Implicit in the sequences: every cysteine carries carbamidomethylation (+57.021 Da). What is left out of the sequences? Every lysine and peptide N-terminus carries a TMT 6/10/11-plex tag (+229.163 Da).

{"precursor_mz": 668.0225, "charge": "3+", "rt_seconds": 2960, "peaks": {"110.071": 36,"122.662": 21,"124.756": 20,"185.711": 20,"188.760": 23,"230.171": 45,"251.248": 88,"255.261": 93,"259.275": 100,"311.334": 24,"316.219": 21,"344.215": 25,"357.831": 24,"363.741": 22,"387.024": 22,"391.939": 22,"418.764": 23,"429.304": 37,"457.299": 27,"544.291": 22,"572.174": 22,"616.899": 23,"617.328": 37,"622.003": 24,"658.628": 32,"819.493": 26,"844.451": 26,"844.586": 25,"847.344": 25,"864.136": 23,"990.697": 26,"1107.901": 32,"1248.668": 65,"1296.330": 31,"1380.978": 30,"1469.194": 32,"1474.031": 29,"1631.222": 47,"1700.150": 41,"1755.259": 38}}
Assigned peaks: 110.071: H immonium | 230.171: cleaved tag | 316.219: a1 | 344.215: b1 | 429.304: a2 | 457.299: b2 | 617.328: b3 | 819.493: y5 | 1248.668: y10
Peptide candidates:
1. NICHGSDAVESAKR (confidence 90%)
Modifications: only the fixed ones
Intensity explained: 24%
Bond coverage: 5 of 13
Organism: Mytilus galloprovincialis
Order not shown by the fragments: G5-V9, E10-R14

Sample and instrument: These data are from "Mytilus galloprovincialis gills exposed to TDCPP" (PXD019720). Sample origin: Mytilus galloprovincialis. Recorded for this sample: run type: fraction series; material: gills; mixed conditions: control, solvent control (acetone) and TDCPP 10 µg/L at 7 and 28 days; extract: high pH reversed-phase peptide fraction; fraction: fraction 7. Digestion enzyme: trypsin. Which instrument? LTQ Orbitrap Elite.